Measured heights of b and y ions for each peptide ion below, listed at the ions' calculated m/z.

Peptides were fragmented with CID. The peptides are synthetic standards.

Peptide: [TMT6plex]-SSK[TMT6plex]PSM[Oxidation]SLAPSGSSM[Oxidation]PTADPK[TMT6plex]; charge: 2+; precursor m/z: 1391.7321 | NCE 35
mass=473.328;height=100 <y2>
mass=761.492;height=13 <b3>
mass=857.493;height=9 <y6>
mass=858.545;height=4 <b4>
mass=1091.560;height=4 <y8>
mass=1092.612;height=4 <b6>
mass=1155.572;height=39 <b19^2>
mass=1292.728;height=9 <b8>
mass=1363.766;height=30 <b9>
mass=1419.699;height=17 <y12>
mass=1490.736;height=4 <y13>
mass=1925.971;height=9 <b15>

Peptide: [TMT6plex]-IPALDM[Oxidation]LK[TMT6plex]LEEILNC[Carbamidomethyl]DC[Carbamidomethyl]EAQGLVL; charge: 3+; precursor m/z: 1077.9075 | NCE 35
mass=343.254;height=6 <b1>
mass=529.334;height=3 <y5>
mass=678.920;height=6 <b8^2>
mass=735.462;height=12 <b9^2>
mass=799.983;height=15 <b10^2>
mass=864.505;height=9 <b11^2>
mass=889.445;height=3 <y8>
mass=921.047;height=52 <b12^2>
mass=977.589;height=30 <b13^2>
mass=999.575;height=3 <b7>
mass=1004.472;height=9 <y9>
mass=1034.610;height=100 <b14^2>
mass=1114.625;height=24 <b15^2>
mass=1117.074;height=3 <y17^2>
mass=1164.502;height=6 <y10>
mass=1172.139;height=3 <b16^2>
mass=1173.616;height=6 <y18^2>
mass=1278.545;height=15 <y11>
mass=1316.675;height=21 <b18^2>
mass=1352.194;height=6 <b19^2>
mass=1356.833;height=3 <b8>
mass=1391.629;height=6 <y12>
mass=1445.234;height=30 <y23^2>

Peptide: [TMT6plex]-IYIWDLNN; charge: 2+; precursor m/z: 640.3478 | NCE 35
mass=247.104;height=29 <y2>
mass=343.254;height=28 <b1>
mass=360.188;height=13 <y3>
mass=475.215;height=23 <y4>
mass=506.318;height=17 <b2>
mass=619.402;height=80 <b3>
mass=661.294;height=23 <y5>
mass=774.378;height=6 <y6>
mass=805.481;height=71 <b4>
mass=920.508;height=100 <b5>
mass=937.441;height=6 <y7>
mass=1033.592;height=88 <b6>
mass=1147.635;height=28 <b7>

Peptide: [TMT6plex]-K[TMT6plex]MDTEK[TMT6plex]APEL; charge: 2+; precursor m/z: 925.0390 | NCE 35
mass=358.197;height=2 <y3>
mass=429.234;height=2 <y4>
mass=587.428;height=10 <b1>
mass=631.829;height=2 <y9^2>
mass=710.925;height=40 <b6^2>
mass=718.469;height=3 <b2>
mass=746.444;height=100 <b7^2>
mass=786.492;height=12 <y5>
mass=794.970;height=6 <b8^2>
mass=833.496;height=49 <b3>
mass=859.492;height=65 <b9^2>
mass=915.535;height=11 <y6>
mass=934.543;height=2 <b4>
mass=1016.583;height=34 <y7>
mass=1063.586;height=13 <b5>
mass=1131.609;height=5 <y8>
mass=1262.650;height=11 <y9>
mass=1420.844;height=3 <b6>
mass=1491.881;height=5 <b7>

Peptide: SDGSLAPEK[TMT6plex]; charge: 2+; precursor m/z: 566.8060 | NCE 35
mass=376.276;height=2 <y1>
mass=460.204;height=7 <b5>
mass=465.777;height=1 <y7^2>
mass=531.241;height=42 <b6>
mass=602.371;height=100 <y3>
mass=673.408;height=20 <y4>
mass=757.336;height=1 <b8>
mass=786.492;height=3 <y5>